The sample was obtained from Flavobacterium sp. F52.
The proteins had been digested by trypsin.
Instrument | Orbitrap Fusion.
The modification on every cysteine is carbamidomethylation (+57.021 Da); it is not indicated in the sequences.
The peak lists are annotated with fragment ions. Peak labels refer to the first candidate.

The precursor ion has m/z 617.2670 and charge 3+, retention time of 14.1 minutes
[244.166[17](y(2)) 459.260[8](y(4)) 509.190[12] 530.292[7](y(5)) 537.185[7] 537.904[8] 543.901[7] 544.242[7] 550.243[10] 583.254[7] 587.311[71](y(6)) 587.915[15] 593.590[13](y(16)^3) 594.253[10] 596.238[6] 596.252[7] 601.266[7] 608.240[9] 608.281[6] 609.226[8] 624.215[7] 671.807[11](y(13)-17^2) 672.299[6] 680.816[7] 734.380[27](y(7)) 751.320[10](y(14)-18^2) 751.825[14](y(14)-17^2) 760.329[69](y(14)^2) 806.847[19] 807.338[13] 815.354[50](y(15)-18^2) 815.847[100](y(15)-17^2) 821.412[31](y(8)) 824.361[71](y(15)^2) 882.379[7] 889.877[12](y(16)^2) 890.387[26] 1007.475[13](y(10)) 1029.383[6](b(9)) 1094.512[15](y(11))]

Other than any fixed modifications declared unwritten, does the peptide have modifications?
None to report.

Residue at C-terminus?
K, lysine.

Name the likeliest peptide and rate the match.
AMQCQHSGESFGANTPK (high, 99%)